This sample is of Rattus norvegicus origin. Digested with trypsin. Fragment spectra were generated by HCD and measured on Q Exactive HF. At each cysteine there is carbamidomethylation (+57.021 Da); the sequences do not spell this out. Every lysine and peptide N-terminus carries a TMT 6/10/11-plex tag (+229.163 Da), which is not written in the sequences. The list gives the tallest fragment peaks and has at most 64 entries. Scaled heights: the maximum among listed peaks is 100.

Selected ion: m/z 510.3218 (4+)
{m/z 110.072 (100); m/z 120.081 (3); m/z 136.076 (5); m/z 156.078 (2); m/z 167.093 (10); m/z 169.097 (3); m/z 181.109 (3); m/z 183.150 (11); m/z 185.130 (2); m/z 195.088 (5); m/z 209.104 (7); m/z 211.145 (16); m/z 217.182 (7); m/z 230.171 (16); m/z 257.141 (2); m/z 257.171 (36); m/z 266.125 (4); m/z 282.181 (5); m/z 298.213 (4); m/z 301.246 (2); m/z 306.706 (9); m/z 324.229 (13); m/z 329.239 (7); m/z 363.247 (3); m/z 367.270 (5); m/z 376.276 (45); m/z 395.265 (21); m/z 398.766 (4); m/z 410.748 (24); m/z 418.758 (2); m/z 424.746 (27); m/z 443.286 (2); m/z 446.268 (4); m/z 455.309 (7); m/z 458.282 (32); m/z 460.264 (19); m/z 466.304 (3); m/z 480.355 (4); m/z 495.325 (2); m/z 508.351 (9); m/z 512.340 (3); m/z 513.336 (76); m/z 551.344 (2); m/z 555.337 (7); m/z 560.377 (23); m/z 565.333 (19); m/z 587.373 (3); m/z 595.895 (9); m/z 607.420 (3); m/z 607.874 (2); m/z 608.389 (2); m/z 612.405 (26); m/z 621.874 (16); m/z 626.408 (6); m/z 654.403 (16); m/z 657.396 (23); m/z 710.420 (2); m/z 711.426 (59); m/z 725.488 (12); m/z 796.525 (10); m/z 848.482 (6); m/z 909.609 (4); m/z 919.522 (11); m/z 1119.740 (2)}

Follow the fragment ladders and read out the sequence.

With m/z 510.3218 and charge 4+, the precursor has a neutral mass of 2037.258 Da.

y series read C-terminus first; origin at water plus a proton (19.018):
y1 376.276: +357.258 = K(+229.16)
y2 513.336: +137.060 = H
y3 612.405: +99.069 = V
y4 725.488: +113.083 = L/I
y5 796.525: +71.037 = A
y6 909.609: +113.084 = L/I
y8 1119.740: +210.131 = a gap (could be L/I + P, in either order)
Subtract the last y ion from the whole peptide (MH+): 918.53 = a gap, not read here

The b ions, taken from the N-terminus, build up from a proton (1.007):
b1 329.239: +328.232 = V with the terminal +229.16
b2 458.282: +129.043 = E
b3 555.337: +97.055 = P
b4 654.403: +99.066 = V
b5 711.426: +57.023 = G
b6 848.482: +137.056 = H
b7 919.522: +71.040 = A

The steps fix VEPVGHA<210.131>LALVHK, where a mass stands for residues that they leave open. L stands for leucine or isoleucine, which have the same mass.

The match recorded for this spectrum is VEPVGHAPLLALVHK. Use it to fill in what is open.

- PL: calculated 210.137, observed 210.131
Calculated mass 2037.250 Da; observed 2037.258 Da.

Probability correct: 99%
Marked peaks: 110.072 imm(H), 167.093 GH-CO internal, 169.097 AP internal, 181.109 HA-CO internal, 183.150 PL-CO internal, 185.130 LA internal, 195.088 GH internal, 209.104 HA internal, 211.145 PL internal, 230.171 whole tag, 257.171 y2++, 266.125 GHA internal, 282.181 APL internal, 298.213 LLA internal, 301.246 a1, 306.706 y3++, 324.229 PLL internal, 329.239 b1, 363.247 y4++, 376.276 y1, 395.265 APLL internal, 398.766 y5++, 424.746 b6++, 443.286 y10+++, 455.309 y6++, 458.282 b2, 460.264 b7++, 495.325 y2-H2O, 508.351 PLLAL internal, 513.336 y2, 555.337 b3, 560.377 y8++, 565.333 b9++, 595.895 y9++, 607.420 PLLALV internal, 612.405 y3, 621.874 b10++, 626.408 a4, 654.403 b4, 657.396 b11++, 711.426 b5, 725.488 y4, 796.525 y5, 848.482 b6, 909.609 y6, 919.522 b7, 1119.740 y8